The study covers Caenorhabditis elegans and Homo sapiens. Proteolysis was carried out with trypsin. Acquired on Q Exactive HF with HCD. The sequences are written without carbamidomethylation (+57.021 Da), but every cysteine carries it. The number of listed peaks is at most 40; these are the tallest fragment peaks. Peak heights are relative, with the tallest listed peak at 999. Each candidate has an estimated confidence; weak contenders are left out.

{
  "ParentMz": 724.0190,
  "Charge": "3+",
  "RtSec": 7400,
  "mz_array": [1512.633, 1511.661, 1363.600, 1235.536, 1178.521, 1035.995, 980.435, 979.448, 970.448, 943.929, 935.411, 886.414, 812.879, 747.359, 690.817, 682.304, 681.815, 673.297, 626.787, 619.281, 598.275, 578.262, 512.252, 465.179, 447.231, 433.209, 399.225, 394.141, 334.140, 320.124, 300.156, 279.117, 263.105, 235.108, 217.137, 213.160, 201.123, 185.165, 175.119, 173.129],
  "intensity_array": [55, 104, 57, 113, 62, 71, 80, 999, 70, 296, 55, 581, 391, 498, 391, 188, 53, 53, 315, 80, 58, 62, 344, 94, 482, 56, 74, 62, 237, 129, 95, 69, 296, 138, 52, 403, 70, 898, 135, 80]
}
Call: VIADFMIQGGDFTRGDGTGGR [99%]
Theoretical neutral mass: 2169.0273 Da | Mass error: +3.6 ppm | Backbone bonds with an ion: 13 of 20 | Protein's organism: Caenorhabditis elegans | Precursor neutral mass: 2169.035 Da | Residues the ladder does not order: G10-D11, F12-R14, G15-D16, G17-G20
Marked peaks:
ion	m/z
y(1)	175.119
y(5)	447.231
y(7)	619.281
y(10)++	512.252
y(12)++	598.275
y(13)++	626.787
y(14)++	690.817
y(15)++	747.359
y(16)++	812.879
y(17)++	886.414
y(18)++	943.929
y(19)++	979.448
y(20)++	1035.995
b(2)	213.160
b(4)	399.225
y(12)-NH3	1178.521
y(13)-NH3	1235.536
y(14)-NH3	1363.600
y(14)-H2O++	681.815
y(14)-NH3++	682.304
y(18)-NH3++	935.411
y(19)-H2O++	970.448
a(2)	185.165
DF-CO internal	235.108
DF internal	263.105
FM internal	279.117
IAD internal	300.156
GDF internal	320.124
ADF internal	334.140
DFM internal	394.141
ADFM internal	465.179